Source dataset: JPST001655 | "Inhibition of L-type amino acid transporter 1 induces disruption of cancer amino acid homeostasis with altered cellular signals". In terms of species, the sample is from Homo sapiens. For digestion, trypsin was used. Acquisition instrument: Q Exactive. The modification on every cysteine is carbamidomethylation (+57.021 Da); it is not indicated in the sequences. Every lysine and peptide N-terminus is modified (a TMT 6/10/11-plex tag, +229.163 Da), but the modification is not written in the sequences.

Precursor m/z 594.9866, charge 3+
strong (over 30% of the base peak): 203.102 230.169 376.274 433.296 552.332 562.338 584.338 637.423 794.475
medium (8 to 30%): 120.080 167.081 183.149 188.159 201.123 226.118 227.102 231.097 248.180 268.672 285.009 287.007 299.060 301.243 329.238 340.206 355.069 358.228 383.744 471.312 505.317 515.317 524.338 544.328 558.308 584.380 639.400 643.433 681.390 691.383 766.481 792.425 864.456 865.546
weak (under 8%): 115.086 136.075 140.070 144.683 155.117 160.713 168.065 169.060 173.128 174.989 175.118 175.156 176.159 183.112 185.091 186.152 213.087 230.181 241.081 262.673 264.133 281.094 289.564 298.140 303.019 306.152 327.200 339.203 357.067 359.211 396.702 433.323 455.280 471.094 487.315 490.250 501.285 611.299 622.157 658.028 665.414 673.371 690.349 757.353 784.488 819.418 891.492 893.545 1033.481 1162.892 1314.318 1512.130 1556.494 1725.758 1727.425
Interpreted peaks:
  376.274 y1 +K
  433.296 y2 +G
  562.338 y3 +E
  691.383 y4 +E
  792.425 y5 +T
  891.492 y6 +V
  329.238 b1 +V
  515.317 b2 +W
  544.328 y3-H2O
  673.371 y4-H2O
  584.338 b3-H3PO4
  681.390 b4-H3PO4
  794.475 b5-H3PO4
  893.545 b6-H3PO4
  301.243 a1
  230.169 cleaved tag
Assignment: VWS[Phospho]PLVTEEGK
ID confidence: very high, 99%
Error: +0.5 ppm; Matched intensity: 43%; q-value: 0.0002; Organism: Homo sapiens